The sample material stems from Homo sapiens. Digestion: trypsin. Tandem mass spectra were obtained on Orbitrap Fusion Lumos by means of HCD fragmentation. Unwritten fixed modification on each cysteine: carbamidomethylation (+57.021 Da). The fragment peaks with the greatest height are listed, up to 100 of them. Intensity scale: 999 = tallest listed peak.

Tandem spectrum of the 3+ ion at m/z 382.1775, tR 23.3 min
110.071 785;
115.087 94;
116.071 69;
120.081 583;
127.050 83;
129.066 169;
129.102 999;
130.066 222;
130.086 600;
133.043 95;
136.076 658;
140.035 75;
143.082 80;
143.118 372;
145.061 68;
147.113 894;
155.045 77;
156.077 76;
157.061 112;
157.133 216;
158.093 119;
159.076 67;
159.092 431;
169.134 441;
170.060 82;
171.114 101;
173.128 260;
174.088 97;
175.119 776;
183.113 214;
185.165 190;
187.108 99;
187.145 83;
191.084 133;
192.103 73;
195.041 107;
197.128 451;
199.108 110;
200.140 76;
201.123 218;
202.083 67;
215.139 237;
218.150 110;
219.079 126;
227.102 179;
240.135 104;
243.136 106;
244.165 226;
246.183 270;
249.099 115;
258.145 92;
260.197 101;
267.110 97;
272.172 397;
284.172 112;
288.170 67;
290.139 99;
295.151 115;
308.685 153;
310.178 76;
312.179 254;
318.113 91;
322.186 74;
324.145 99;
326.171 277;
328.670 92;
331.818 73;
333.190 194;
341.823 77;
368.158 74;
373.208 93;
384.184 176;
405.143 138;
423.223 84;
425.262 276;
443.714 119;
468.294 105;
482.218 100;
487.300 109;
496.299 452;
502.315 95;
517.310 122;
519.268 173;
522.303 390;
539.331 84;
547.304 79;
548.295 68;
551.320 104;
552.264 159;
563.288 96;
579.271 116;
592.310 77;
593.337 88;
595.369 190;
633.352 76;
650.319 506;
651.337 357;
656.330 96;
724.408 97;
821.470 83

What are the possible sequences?
1. NSGTEHWWK (99%)

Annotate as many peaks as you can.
[(147.11, "y1 +K"), (333.19, "y2 +W"), (519.27, "y3 +W"), (656.33, "y4 +H"), (328.67, "y4++"), (443.71, "y6++ +TE"), (202.08, "b2 +NS"), (129.10, "y1-H2O"), (130.09, "y1-NH3"), (384.18, "y5-H2O++"), (174.09, "a2"), (110.07, "imm(H)"), (159.09, "imm(W)")]

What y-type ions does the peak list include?
y1, y2, y3, y4 and y6.